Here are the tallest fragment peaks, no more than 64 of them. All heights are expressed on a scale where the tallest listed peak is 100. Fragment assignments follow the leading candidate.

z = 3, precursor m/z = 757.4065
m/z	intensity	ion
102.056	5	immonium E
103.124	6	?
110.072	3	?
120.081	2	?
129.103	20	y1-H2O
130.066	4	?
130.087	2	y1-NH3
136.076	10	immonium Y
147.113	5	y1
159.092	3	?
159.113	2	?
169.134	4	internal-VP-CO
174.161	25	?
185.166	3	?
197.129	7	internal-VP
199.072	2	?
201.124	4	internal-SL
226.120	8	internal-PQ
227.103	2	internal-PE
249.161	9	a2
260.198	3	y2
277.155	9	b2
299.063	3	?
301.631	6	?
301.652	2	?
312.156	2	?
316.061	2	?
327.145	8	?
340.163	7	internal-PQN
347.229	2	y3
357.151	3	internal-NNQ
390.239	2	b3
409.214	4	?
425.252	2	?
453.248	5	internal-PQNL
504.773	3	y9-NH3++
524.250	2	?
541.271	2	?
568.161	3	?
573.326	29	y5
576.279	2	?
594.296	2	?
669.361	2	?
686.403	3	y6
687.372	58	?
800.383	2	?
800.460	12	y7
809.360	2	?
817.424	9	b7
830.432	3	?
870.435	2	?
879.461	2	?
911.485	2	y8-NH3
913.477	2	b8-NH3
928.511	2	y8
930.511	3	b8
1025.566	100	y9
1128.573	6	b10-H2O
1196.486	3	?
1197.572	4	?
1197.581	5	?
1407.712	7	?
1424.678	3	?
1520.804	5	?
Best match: LYLANNQLESVPQNLPESLK
Confidence: very strong
Mods: none
Explained intensity: 60%
Bond coverage: 12 of 19
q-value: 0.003
Observed mass: 2269.198 Da
Cleavage: one end was not made by the enzyme

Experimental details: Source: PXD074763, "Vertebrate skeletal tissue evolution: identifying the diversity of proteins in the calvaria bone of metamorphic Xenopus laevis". The sample originates from Xenopus laevis. Digestion was done with trypsin. MS instrument: Q Exactive HF-X. Charge deconvolution was applied to those fragments whose charge was readable.